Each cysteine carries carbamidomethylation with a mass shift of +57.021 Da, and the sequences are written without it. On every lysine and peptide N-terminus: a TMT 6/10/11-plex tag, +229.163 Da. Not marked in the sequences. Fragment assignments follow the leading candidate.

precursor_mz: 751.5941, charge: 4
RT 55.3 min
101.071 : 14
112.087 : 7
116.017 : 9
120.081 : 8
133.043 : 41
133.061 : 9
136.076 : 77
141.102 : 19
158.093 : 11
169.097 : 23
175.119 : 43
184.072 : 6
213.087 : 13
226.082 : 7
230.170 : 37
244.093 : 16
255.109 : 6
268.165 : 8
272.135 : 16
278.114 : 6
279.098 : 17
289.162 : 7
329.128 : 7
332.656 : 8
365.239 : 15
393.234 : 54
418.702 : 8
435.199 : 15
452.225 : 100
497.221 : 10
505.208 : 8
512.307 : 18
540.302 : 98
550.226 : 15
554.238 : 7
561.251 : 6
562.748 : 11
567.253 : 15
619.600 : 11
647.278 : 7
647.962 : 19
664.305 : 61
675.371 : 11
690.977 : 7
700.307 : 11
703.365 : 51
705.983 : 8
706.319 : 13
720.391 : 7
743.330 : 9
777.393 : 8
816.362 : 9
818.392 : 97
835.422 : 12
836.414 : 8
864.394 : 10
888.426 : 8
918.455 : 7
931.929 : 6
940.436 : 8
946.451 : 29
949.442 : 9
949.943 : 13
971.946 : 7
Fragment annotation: 175.119 y1 +R, 289.162 y2 +N, 452.225 y3 +Y, 567.253 y4 +D, 664.305 y5 +P, 332.656 y5^2+, 777.393 y6 +L, 949.442 y17^2+, 393.234 b1 +Y, 540.302 b2 +F, 703.365 b3 +Y, 818.392 b4 +D, 946.451 b5 +Q, 158.093 y1-17, 272.135 y2-17, 435.199 y3-17, 550.226 y4-17, 647.278 y5-17, 888.426 y7-17, 940.436 y17-18^2+, 365.239 a1, 512.307 a2, 675.371 a3, 918.455 a5, 141.102 int PA-28, 169.097 int PA, 213.087 int PD, 244.093 int DQ, 268.165 int PAV, 278.114 int YN, 279.098 int YD, 329.128 int CPA, 101.071 imm. Q, 112.087 imm. R-17, 120.081 imm. F, 133.043 imm. C(cam), 136.076 imm. Y, 230.170 intact tag, 949.943 y17^2+ 13C
Interpretation: YFYDQCPAVAGYGPIEQLPDYNR with a calcium ion in place of two protons (+37.947 Da) (unlocalised) (fairly confident, 90%)
Species: Mus musculus
Precursor neutral mass: 3002.347 Da

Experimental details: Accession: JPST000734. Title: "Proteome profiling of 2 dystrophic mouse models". The sample is from Mus musculus. Recorded for this sample: strain: C57BL/6 background; material: tibialis anterior muscle; health: mixed: healthy and Duchenne muscular dystrophy models; multiplexed genotypes: wild type, mdx, mdx52 (3 mice each); fraction: IEF fraction 15. Proteins were proteolysed with trypsin. Fragmentation: HCD; instrument: Q Exactive.